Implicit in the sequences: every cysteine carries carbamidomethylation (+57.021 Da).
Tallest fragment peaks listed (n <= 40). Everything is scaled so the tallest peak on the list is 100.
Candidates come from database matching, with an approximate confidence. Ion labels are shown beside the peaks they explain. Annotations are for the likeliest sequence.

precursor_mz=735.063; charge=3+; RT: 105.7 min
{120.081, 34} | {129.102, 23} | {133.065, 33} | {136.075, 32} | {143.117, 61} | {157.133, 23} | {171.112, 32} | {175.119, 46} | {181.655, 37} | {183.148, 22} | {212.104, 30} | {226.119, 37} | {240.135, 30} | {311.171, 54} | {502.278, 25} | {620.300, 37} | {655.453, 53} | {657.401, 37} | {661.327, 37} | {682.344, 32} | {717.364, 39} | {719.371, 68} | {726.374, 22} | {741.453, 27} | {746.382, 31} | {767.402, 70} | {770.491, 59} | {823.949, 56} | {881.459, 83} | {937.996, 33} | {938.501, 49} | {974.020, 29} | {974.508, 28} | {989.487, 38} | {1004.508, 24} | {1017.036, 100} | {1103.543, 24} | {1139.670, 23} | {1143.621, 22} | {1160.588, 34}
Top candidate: not identified

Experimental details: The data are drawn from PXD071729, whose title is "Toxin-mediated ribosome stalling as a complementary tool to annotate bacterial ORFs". Biological source: Mycobacterium tuberculosis H37Rv. Proteins were digested with trypsin. Instrument | Orbitrap Eclipse.